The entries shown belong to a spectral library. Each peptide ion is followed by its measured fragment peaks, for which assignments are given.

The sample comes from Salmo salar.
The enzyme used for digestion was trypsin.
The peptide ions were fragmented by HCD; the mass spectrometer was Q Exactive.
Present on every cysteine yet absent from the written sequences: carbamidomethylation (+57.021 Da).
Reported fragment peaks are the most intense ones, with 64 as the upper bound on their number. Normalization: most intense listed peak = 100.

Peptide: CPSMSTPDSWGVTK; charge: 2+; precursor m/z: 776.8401
1379.6228 ... 10
1351.6456 ... 10
1296.5872 ... 13
1295.5995 ... 23 <y12>
1209.5546 ... 12
1208.5690 ... 15 <y11>
1077.5211 ... 43 <y10>
1068.4243 ... 18
1024.4601 ... 9
990.4911 ... 20 <y9>
889.4404 ... 100 <y8>
793.3688 ... 13
768.3536 ... 14
767.8438 ... 12 <parent-H2O^2+>
761.4030 ... 9
755.3629 ... 9
696.8265 ... 9 <y13^2+>
677.3638 ... 24 <y6>
646.2316 ... 9 <b6-H2O>
614.2924 ... 10
590.3300 ... 15 <y5>
486.3375 ... 24
486.2018 ... 10 <int PDSW>
476.1661 ... 13 <b4>
458.1543 ... 25 <b4-H2O>
448.1685 ... 8 <a4>
404.2500 ... 37 <y4>
400.1654 ... 8
385.1568 ... 8
383.1382 ... 22
345.1229 ... 87 <b3>
328.0934 ... 28
327.1120 ... 64 <b3-H2O>
319.1217 ... 7
316.1338 ... 8 <int PSM>
300.1218 ... 9 <int PDS>
298.1218 ... 10 <int PSM-H2O>
274.1205 ... 8 <int SW>
258.0906 ... 47 <b2>
248.1605 ... 51 <y2>
241.0636 ... 26
240.0794 ... 10 <b2-H2O>
230.1507 ... 12 <y2-H2O>
230.0951 ... 22 <a2>
228.1347 ... 8
219.0798 ... 10 <int SM>
213.0878 ... 10 <int PD>
213.0694 ... 22
201.1237 ... 8 <int VT>
191.0856 ... 14 <int SM-CO>
187.1444 ... 11
185.0920 ... 20 <int PS>
175.1187 ... 41
167.0811 ... 21 <int PS-H2O>
159.0921 ... 16 <Imm-W>
147.1130 ... 22 <y1>
143.0818 ... 13
139.0868 ... 15
136.0760 ... 8
133.0431 ... 56 <a1>
130.0864 ... 16 <y1-NH3>
130.0653 ... 17
129.1022 ... 34 <y1-H2O>
104.0534 ... 14 <Imm-M>
Confidence: 99%

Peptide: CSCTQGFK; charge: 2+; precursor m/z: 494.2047
889.4035 ... 3
827.3716 ... 42 <y7>
827.2354 ... 4
809.3506 ... 5
781.3348 ... 4
740.3379 ... 51 <y6>
723.3080 ... 8 <y6-NH3>
722.3245 ... 4 <y6-H2O>
580.3075 ... 36 <y5>
566.2330 ... 5
485.1956 ... 15 <parent-H2O^2+>
479.2602 ... 11 <y4>
462.2331 ... 24 <y4-NH3>
461.2476 ... 9 <y4-H2O>
447.1615 ... 5
439.6906 ... 4
429.1531 ... 4
408.1012 ... 7 <b3>
406.2074 ... 3
390.0885 ... 7 <b3-H2O>
385.1665 ... 3
373.0637 ... 4
351.2023 ... 35 <y3>
333.1558 ... 6 <int QGF>
316.1642 ... 5
294.1817 ... 16 <y2>
287.1355 ... 7 <int TQG>
276.1718 ... 3 <y2-H2O>
248.0702 ... 24 <b2>
234.0921 ... 4
231.0442 ... 8
230.1131 ... 7 <int TQ>
230.0592 ... 7 <b2-H2O>
220.0748 ... 48 <a2>
213.0328 ... 7
203.0486 ... 17
202.0638 ... 5
186.0873 ... 5 <int QG>
185.0373 ... 5
177.1028 ... 4
175.1183 ... 6
175.0534 ... 20
173.1288 ... 6
170.0594 ... 4
161.0377 ... 6
159.0904 ... 4
158.0264 ... 7
157.0604 ... 33
153.0651 ... 4
147.1127 ... 51 <y1>
144.0110 ... 5
139.0502 ... 5
136.0752 ... 4
133.0429 ... 100 <a1>
133.0330 ... 6
130.0862 ... 30 <y1-NH3>
129.1021 ... 36 <y1-H2O>
129.0658 ... 12
120.0808 ... 27 <Imm-F>
116.0168 ... 15
111.0555 ... 8
110.0713 ... 8
102.0553 ... 5
102.0007 ... 4
Confidence: 99%

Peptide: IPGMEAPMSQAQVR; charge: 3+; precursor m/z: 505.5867
916.4611 ... 6 <y8>
898.4484 ... 7 <y8-H2O>
827.3714 ... 12 <b8>
819.4079 ... 11 <y7>
696.3384 ... 5 <b7>
688.3719 ... 76 <y6>
671.3479 ... 17 <y6-NH3>
670.3621 ... 5 <y6-H2O>
649.3992 ... 10
637.2952 ... 5
601.3460 ... 37 <y5>
599.2848 ... 93 <b6>
584.3130 ... 17 <y5-NH3>
571.2887 ... 14 <a6>
528.2474 ... 10 <b5>
510.2430 ... 5
487.2672 ... 5
486.2007 ... 45 <int PGMEA>
473.2823 ... 100 <y4>
468.1913 ... 5
461.8868 ... 11
456.2098 ... 11
449.7319 ... 20 <y8-H2O^2+>
441.2151 ... 6
435.2711 ... 13
415.1615 ... 21 <int PGME>
402.2449 ... 26 <y3>
397.1539 ... 5
387.1683 ... 6 <int APMS>
385.2204 ... 8 <y3-NH3>
369.1596 ... 11
367.2097 ... 5
348.6735 ... 8
336.1770 ... 8 <y6-NH3^2+>
327.1717 ... 5
322.1877 ... 7
316.1329 ... 6 <int PMS>
312.6580 ... 9
311.1356 ... 6
298.1206 ... 6 <int PMS-H2O>
292.1669 ... 17
286.1221 ... 14 <int PGM>
274.1867 ... 20 <y2>
257.1607 ... 11 <y2-NH3>
216.0979 ... 22 <int SQ>
213.0871 ... 6
211.1438 ... 6 <b2>
200.1027 ... 12 <int QA>
189.0690 ... 10 <int GM>
185.0915 ... 7
183.0767 ... 6
181.0608 ... 6
175.1189 ... 48 <y1>
172.1081 ... 8 <int QA-CO>
158.0921 ... 6 <y1-NH3>
155.0813 ... 18 <int PG>
153.1021 ... 5
140.0701 ... 5
116.0708 ... 5
113.0710 ... 5
105.0662 ... 9
104.0532 ... 16 <Imm-M>
102.0551 ... 7 <Imm-E>
101.0712 ... 13 <Imm-Q>
Confidence: 99%

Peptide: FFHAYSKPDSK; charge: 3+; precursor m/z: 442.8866
895.4337 ... 3
824.4077 ... 5 <y7>
662.3156 ... 3
661.3492 ... 3 <y6>
645.3299 ... 22
590.2835 ... 2
532.2457 ... 19
516.7598 ... 6 <y9^2+>
515.2172 ... 4
503.2402 ... 4 <b4>
452.7170 ... 2
446.2230 ... 20 <y4>
434.7351 ... 22
432.2029 ... 11 <b3>
428.2141 ... 7 <y4-H2O>
417.2197 ... 15
415.2645 ... 3
414.1930 ... 3 <b3-H2O>
400.1930 ... 8
372.1663 ... 4 <int HAY>
356.1704 ... 6 <int FHA>
354.1532 ... 7
349.1706 ... 5 <y3>
344.8414 ... 3 <y9^3+>
337.2239 ... 2
319.6590 ... 3
300.1176 ... 3 <int PDS>
289.1609 ... 3
285.1339 ... 14 <int FH>
272.1360 ... 2
268.1085 ... 4
267.1487 ... 16 <a2>
257.1376 ... 3 <int FH-CO>
235.1072 ... 2 <int AY>
234.1445 ... 40 <y2>
225.1230 ... 4
224.1387 ... 8
223.6155 ... 8 <y4^2+>
216.1340 ... 18 <y2-H2O>
214.1541 ... 8
213.0866 ... 9 <int PD>
209.1031 ... 24 <int HA>
209.0851 ... 2
207.1126 ... 5 <int AY-CO>
198.1236 ... 4
197.1276 ... 11
196.1441 ... 17
185.0921 ... 3 <int PD-CO>
181.1084 ... 9 <int HA-CO>
175.1181 ... 3
173.1286 ... 4
166.0609 ... 5
147.1126 ... 11 <y1>
141.0658 ... 2
138.0667 ... 3
136.0754 ... 7 <Imm-Y>
130.0860 ... 8 <y1-NH3>
129.1022 ... 70 <y1-H2O>
129.0659 ... 3
120.0896 ... 3
120.0808 ... 100 <Imm-F>
110.0715 ... 46 <Imm-H>
103.0544 ... 3
101.1075 ... 2 <Imm-K>
Confidence: 99%

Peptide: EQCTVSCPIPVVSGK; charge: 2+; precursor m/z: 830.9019
1243.6583 ... 6 <y12>
1142.6172 ... 10 <y11>
1043.5538 ... 42 <y10>
956.5157 ... 15 <y9>
796.4913 ... 40 <y8>
709.8162 ... 6
600.2417 ... 9 <b5-H2O>
586.3553 ... 100 <y6>
582.2302 ... 15
568.3450 ... 5 <y6-H2O>
506.3323 ... 5 <int PIPVV>
501.1754 ... 12 <b4-H2O>
483.1664 ... 24
463.2284 ... 4
458.2064 ... 6 <int SCPI>
440.1790 ... 4
418.1376 ... 8 <b3>
410.1656 ... 18
407.2636 ... 4 <int PIPV>
400.1281 ... 21 <b3-H2O>
392.1559 ... 46
390.2335 ... 30 <y4>
383.2281 ... 5 <int PVVS>
375.1288 ... 4
372.1326 ... 6
371.1733 ... 10 <int CPI>
366.1395 ... 5
355.1083 ... 5
343.1423 ... 6
309.1197 ... 9
296.1960 ... 12 <int PVV>
291.1661 ... 52 <y3>
262.0854 ... 9 <int CT>
258.1093 ... 21 <b2>
257.1229 ... 4
248.0688 ... 5 <int SC>
244.0742 ... 9 <int CT-H2O>
241.0813 ... 7 <b2-NH3>
240.0975 ... 54 <b2-H2O>
234.0899 ... 7 <int CT-CO>
222.0866 ... 4
212.1022 ... 8
211.1443 ... 6 <int PI>
204.1344 ... 15 <y2>
201.1224 ... 5 <int TV>
201.0857 ... 5
197.1283 ... 15 <int PV>
187.1073 ... 5 <y2-NH3>
186.1234 ... 5 <y2-H2O>
183.1490 ... 16 <int PI-CO>
183.0761 ... 6
173.0921 ... 6
171.0758 ... 9
169.1333 ... 7 <int PV-CO>
153.0658 ... 4
147.1129 ... 13 <y1>
147.0759 ... 12
143.0814 ... 4
133.0429 ... 26 <Imm-C(cam)>
130.0861 ... 8 <y1-NH3>
129.1023 ... 15 <y1-H2O>
129.0659 ... 23
104.0531 ... 7
102.0554 ... 10 <a1>
Confidence: 99%

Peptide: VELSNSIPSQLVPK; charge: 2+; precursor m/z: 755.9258
1169.6523 ... 12 <y11>
1082.6160 ... 5 <y10>
1016.4819 ... 6
968.5758 ... 5 <y9>
888.4290 ... 9
881.5387 ... 7 <y8>
768.4603 ... 55 <y7>
759.3875 ... 6
608.3327 ... 4
600.7329 ... 9
595.2726 ... 5
579.2612 ... 4
525.3028 ... 38 <int PSQLV>
505.2642 ... 5
497.3112 ... 11
426.2351 ... 33 <int IPSQ>
411.2224 ... 8 <b4-H2O>
402.1984 ... 4 <int LSNS>
398.2411 ... 5
384.1878 ... 7
382.1750 ... 11
364.1659 ... 16
359.1920 ... 4
343.2346 ... 6 <y3>
342.2029 ... 14 <b3>
329.1820 ... 4 <int SQL>
315.1650 ... 7 <int LSN>
313.1509 ... 18 <int PSQ>
312.1557 ... 4
297.1546 ... 5 <int LSN-H2O>
295.1434 ... 20
289.1150 ... 5 <int SNS>
281.1127 ... 4
271.1042 ... 9 <int SNS-H2O>
267.1490 ... 38
258.1086 ... 6
249.1608 ... 4
244.1655 ... 100 <y2>
243.1340 ... 5
242.1502 ... 5
235.1446 ... 8
229.1182 ... 76 <b2>
228.1342 ... 4
227.1753 ... 5
226.1543 ... 14 <y2-H2O>
215.1392 ... 6
202.0817 ... 7
201.1230 ... 48 <a2>
199.1808 ... 13
187.1441 ... 8
187.0712 ... 4
185.0930 ... 4
183.1125 ... 6
175.1190 ... 7
173.1285 ... 15
147.1124 ... 16 <y1>
141.0658 ... 14
136.0754 ... 16
130.0863 ... 9 <y1-NH3>
129.1022 ... 25 <y1-H2O>
120.0809 ... 77
110.0717 ... 7
102.0555 ... 7 <Imm-E>
101.0715 ... 8 <Imm-Q>
Confidence: 99%